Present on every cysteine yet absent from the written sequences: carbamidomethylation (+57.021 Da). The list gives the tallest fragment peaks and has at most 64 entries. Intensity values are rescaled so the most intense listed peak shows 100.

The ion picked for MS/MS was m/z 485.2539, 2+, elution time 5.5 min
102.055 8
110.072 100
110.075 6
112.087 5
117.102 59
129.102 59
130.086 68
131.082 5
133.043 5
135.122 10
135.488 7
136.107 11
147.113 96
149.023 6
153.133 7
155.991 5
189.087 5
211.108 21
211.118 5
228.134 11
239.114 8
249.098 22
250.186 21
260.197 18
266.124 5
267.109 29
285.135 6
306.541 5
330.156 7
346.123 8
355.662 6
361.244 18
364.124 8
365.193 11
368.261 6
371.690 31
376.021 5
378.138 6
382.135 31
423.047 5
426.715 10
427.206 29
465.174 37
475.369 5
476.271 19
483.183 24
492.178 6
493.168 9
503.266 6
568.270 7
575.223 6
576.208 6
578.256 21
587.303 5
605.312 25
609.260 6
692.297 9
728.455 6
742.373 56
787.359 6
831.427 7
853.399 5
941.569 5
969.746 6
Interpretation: VQHEDTIK (prob. 99%)
Modifications: none
Elemental formula: C41H68N12O15
Monoisotopic mass: 968.4927 Da
Protein: MICOS complex subunit Mic60 (Immt, Q8CAQ8)
Location: 162-169
Taxon: Mus musculus
Termini: one end was not made by the enzyme
Order taken from the database: V1-Q2
Identified fragments:
mz,ion
110.072,immonium H
147.113,y1
130.086,y1-NH3
129.102,y1-H2O
742.373,y6
371.690,y6++
382.135,internal HED
267.109,internal HE
427.206,y7-NH3++
605.312,y5
483.183,internal HEDT
249.098,internal HE-H2O
211.108,b2-NH3
476.271,y4
260.197,y2
361.244,y3
365.193,b3
228.134,b2
426.715,y7-H2O++
692.297,b6-H2O
346.123,internal EDT
102.055,immonium E
364.124,internal HED-H2O
239.114,internal HE-CO
609.260,b5
355.662,b6++
853.399,y7-NH3
587.303,y5-H2O
266.124,internal QH

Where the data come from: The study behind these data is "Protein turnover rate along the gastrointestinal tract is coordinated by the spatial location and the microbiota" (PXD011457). Sample origin: Mus musculus. Recorded for this sample: treatment: germ-free. Proteins were subjected to digestion with trypsin. Fragmentation | HCD.